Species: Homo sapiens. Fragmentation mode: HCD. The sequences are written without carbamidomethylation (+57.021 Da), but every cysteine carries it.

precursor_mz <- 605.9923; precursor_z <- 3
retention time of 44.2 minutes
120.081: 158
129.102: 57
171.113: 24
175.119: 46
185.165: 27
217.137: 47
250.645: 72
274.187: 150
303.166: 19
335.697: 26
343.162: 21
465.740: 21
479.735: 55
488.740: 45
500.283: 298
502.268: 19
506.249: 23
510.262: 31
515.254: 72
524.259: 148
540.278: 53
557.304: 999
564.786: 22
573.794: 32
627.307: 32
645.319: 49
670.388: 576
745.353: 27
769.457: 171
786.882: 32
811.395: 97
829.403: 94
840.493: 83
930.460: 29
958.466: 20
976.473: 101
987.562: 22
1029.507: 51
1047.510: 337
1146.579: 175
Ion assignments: 557.304 = y5, 670.388 = y6, 1047.510 = b11, 500.283 = y4, 1146.579 = b12, 769.457 = y7, 120.081 = imm F, 274.187 = y2, 524.259 = b11²⁺, 976.473 = b10, 811.395 = b9-H2O, 829.403 = b9, 840.493 = y8, 250.645 = y4²⁺, 515.254 = b11-H2O²⁺, 479.735 = b10-H2O²⁺, 540.278 = b6-H2O, 1029.507 = b11-H2O, 645.319 = b7, 175.119 = y1, 488.740 = b10²⁺, 627.307 = b7-H2O, 573.794 = b12²⁺, 335.697 = y6²⁺, 171.113 = internal AV, 987.562 = y9, 564.786 = b12-H2O²⁺, 343.162 = internal SSPA, 958.466 = b10-H2O, 303.166 = b3, 502.268 = internal PSFAV
Likeliest peptide: KSSPASSPSFAVLGPEVR (99%)
Calculated mass: 1814.9527 Da
Explained intensity: 93%
Bonds covered: 10 of 17
Protein: Putative uncharacterized protein LINC02875 (LINC02875, Q86X59)
Residues: 29-46